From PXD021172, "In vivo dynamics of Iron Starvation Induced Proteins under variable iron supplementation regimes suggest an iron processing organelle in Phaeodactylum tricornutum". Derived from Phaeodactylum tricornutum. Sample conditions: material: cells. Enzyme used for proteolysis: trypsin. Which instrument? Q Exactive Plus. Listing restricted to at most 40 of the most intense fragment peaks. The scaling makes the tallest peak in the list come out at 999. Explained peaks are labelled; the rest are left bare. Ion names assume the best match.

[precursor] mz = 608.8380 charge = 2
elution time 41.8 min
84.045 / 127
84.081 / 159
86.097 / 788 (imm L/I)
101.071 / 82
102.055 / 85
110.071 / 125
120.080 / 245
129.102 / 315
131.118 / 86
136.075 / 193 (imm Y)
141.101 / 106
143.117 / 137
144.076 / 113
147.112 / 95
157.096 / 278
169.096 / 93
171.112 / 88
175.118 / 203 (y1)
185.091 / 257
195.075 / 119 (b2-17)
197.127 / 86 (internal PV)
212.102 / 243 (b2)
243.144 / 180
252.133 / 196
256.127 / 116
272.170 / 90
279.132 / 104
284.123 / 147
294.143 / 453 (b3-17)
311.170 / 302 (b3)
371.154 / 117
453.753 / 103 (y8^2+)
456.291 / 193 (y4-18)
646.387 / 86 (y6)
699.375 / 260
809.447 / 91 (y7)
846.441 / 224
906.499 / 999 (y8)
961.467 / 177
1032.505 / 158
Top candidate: NPVPYATLSVR
Assignment confidence: 99%
Competing matches: none in contention
Modifications: none
Precursor error: +0.2 ppm
Intensity explained: 48%
Bond coverage: 5 of 10
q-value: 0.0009
Taxon: Phaeodactylum tricornutum
Stretches of unproven order: N1-P2, A6-V10